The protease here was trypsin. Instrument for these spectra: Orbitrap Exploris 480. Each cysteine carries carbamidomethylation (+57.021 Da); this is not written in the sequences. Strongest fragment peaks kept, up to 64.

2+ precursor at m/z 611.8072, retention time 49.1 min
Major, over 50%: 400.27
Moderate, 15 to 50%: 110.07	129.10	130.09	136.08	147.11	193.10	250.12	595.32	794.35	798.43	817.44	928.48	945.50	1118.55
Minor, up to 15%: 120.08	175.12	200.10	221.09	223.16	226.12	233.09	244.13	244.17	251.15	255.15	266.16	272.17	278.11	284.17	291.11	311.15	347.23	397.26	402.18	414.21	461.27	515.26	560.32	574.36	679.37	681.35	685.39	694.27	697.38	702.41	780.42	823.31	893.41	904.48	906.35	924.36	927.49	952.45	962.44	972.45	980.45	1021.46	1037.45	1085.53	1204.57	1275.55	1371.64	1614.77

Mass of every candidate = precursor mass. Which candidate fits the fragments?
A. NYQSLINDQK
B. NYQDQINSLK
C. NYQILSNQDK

The answer is B. The number of matched b and y ions is 4 for A, 8 for B and 4 for C.

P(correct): 99%
What each peak is: 129.10 [y1-H2O], 130.09 [y1-NH3], 136.08 [immonium Y], 147.11 [y1], 250.12 [a2], 278.11 [b2], 347.23 [y3], 461.27 [y4], 574.36 [y5], 685.39 [y6-NH3], 702.41 [y6], 817.44 [y7], 927.49 [y8-H2O], 928.48 [y8-NH3], 945.50 [y8]